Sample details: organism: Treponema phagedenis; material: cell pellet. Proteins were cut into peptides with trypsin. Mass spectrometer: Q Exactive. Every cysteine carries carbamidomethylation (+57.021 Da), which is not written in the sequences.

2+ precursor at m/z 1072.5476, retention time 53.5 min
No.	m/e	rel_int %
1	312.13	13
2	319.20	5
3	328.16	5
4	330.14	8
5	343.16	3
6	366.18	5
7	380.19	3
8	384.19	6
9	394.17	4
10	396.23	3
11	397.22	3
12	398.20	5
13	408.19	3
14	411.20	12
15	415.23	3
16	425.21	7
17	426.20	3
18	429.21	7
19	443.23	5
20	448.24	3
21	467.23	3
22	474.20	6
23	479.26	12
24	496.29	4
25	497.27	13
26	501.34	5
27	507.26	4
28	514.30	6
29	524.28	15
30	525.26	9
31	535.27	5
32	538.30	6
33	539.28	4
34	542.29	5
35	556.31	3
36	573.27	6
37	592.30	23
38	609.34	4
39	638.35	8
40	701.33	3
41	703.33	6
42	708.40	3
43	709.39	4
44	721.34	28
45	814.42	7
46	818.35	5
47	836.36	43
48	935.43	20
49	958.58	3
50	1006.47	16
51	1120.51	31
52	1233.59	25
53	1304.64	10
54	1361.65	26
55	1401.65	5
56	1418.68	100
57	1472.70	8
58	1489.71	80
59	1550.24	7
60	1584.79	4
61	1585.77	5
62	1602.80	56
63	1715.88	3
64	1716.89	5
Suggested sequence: VGGNTILAGGALNAVDEGSETAK
How sure: 99%
Chemical formula: C89H150N26O35; Mass error: +2.3 ppm; Bond coverage: 17 of 22; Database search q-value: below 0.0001; Measured neutral mass: 2143.081 Da; Order not fixed by the main ion series: V1-N4, T21-K23
Interpreted peaks: 319.20: y3, 448.24: y4, 535.27: y5, 592.30: y6, 721.34: y7, 836.36: y8, 935.43: y9, 1006.47: y10, 1120.51: y11, 1233.59: y12, 1304.64: y13, 1361.65: y14, 1418.68: y15, 1489.71: y16, 1602.80: y17, 1715.88: y18, 328.16: b4, 429.21: b5, 542.29: b6, 703.33: y7-H2O, 818.35: y8-H2O, 1401.65: y15-NH3, 701.33: y15-NH3^2, 1472.70: y16-NH3, 1584.79: y17-H2O, 1585.77: y17-NH3, 411.20: b5-H2O, 524.28: b6-H2O, 525.26: b6-NH3, 638.35: b7-NH3, 708.40: b8-H2O, 709.39: b8-NH3, 514.30: a6, 330.14: int. GGNT, 1716.89: y18 iso1